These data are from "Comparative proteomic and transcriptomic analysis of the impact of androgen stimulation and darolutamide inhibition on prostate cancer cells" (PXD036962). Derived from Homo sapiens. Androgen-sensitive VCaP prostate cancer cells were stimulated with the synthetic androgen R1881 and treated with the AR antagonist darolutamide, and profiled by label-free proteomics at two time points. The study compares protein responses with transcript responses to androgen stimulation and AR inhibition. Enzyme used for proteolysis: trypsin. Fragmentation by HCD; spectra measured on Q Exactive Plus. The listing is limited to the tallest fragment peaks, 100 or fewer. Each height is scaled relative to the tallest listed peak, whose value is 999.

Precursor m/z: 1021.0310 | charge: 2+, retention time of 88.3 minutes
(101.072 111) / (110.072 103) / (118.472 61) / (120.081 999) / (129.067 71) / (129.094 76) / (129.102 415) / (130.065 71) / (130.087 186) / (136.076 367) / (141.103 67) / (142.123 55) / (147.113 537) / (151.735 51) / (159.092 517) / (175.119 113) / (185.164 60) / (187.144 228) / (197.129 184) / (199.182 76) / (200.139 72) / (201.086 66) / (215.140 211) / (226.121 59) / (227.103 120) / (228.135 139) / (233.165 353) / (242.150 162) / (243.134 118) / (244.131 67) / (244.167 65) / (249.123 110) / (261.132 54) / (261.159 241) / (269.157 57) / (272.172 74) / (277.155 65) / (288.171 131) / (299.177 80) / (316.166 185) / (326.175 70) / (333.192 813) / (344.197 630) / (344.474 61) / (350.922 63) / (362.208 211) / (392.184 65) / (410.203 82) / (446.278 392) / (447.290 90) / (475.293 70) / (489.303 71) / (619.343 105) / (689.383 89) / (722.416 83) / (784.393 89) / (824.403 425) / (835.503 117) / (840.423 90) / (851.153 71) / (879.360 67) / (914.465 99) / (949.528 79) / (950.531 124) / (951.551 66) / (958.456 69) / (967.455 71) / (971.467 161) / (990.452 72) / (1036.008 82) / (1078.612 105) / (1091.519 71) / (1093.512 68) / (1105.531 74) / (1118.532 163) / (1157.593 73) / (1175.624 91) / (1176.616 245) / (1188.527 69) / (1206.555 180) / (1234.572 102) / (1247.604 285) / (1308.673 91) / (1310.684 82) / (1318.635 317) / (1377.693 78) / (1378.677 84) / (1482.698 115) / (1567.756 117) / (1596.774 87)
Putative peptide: LTFLEEDDKDLYILWK
Confidence in the match: 99%
Also possible: none found
PTMs: none | Molecular formula: C97H145N19O29 | Calculated mass: 2040.0456 Da | Protein: Dipeptidyl peptidase 3 (DPP3, Q9NY33) | Protein positions: 424-439 | Species: Homo sapiens | Precursor neutral mass: 2040.047 Da
Ions assigned: Imm-F (120.081), y1-H2O (129.102), y1-NH3 (130.087), Imm-Y (136.076), y1 (147.113), Imm-W (159.092), a2 (187.144), b2-H2O (197.129), b2 (215.140), internal FL-CO (233.165), internal LE (243.134), internal DK (244.131), internal TF (249.123), internal FL (261.159), internal LY (277.155), y2-NH3 (316.166), y2 (333.192), b3-H2O (344.197), b3 (362.208), internal DLY (392.184), y3 (446.278), b4 (475.293), y5 (722.416), y6 (835.503), y13 2+ (840.423), y7 (950.531), y8 (1078.612), b9 (1091.519), y9-H2O (1175.624), y9-NH3 (1176.616), b10-H2O (1188.527), b10 (1206.555), y10 (1308.673), b12 (1482.698)